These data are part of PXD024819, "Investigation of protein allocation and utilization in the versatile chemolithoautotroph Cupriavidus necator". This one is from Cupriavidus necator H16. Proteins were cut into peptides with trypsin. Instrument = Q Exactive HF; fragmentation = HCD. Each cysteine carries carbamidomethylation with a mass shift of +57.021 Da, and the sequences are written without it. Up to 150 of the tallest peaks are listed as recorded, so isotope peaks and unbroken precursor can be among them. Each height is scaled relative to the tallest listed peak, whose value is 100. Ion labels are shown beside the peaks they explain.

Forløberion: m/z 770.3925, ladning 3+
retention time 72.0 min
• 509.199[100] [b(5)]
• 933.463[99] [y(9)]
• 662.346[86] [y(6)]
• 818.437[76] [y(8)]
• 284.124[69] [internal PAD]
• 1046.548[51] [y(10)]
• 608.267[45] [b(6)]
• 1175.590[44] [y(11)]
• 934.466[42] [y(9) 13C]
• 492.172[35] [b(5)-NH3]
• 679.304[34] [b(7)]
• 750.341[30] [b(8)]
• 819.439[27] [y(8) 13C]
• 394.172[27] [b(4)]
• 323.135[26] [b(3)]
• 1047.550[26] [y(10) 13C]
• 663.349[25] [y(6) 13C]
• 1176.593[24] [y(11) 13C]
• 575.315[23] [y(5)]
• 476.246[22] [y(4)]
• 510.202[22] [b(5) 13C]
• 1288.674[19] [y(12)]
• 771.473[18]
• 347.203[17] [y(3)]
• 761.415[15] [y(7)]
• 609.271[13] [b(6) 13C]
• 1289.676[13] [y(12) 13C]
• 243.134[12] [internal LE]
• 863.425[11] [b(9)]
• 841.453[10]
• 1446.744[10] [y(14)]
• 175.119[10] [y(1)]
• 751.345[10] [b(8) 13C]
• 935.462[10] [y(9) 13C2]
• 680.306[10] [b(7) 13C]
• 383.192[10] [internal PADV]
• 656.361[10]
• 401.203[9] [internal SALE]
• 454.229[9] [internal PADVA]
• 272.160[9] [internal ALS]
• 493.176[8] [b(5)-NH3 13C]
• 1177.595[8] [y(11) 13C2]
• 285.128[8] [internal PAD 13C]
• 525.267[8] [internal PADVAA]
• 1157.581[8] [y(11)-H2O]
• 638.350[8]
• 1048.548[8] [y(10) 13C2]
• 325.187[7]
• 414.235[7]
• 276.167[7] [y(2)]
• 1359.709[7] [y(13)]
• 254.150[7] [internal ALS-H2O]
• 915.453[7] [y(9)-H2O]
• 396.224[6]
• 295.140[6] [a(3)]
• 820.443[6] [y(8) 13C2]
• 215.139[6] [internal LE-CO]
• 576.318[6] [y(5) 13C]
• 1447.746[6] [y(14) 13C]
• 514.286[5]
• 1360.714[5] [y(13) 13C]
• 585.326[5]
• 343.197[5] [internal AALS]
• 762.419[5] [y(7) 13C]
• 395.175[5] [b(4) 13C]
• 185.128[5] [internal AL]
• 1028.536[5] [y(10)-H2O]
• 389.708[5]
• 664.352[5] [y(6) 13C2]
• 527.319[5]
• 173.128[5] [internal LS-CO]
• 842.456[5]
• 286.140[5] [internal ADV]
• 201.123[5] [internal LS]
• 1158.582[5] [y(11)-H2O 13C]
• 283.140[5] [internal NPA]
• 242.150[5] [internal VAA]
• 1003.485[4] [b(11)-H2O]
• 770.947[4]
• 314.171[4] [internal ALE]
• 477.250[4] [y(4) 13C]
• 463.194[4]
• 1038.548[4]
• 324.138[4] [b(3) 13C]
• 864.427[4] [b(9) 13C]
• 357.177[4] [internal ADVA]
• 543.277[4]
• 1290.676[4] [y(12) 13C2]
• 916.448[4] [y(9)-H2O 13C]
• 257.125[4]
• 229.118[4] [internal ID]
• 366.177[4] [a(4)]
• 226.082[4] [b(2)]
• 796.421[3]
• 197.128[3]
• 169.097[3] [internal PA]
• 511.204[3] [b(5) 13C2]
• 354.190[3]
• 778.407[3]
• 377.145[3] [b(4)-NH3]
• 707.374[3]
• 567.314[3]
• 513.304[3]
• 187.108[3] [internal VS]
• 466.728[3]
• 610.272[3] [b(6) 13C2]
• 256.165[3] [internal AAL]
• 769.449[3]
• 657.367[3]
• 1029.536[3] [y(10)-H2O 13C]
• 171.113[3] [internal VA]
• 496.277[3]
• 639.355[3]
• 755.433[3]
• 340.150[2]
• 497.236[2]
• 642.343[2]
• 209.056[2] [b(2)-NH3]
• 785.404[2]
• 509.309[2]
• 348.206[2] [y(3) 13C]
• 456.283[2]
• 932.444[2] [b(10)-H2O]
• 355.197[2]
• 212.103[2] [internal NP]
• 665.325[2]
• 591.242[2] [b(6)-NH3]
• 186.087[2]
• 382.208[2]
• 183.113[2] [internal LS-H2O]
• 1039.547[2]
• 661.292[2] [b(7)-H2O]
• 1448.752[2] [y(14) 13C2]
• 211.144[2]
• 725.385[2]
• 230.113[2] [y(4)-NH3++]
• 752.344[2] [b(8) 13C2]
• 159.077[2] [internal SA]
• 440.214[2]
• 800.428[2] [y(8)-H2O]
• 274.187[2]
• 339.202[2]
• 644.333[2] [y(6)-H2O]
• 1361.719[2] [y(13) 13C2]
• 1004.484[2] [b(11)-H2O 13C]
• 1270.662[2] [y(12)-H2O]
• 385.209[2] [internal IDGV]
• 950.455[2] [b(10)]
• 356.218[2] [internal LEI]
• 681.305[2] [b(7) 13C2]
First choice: (-17.03)-QNPADVAALSALEIDGVSVEATR (high, 99%)
Modifications: cyclisation to pyroglutamate on the N-terminus
Monoisotopic mass: 2308.1547 Da
Precursor mass error: +0.4 ppm
Cleavages seen: 21 of 22
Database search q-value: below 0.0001
Order not shown by the fragments: Q1-N2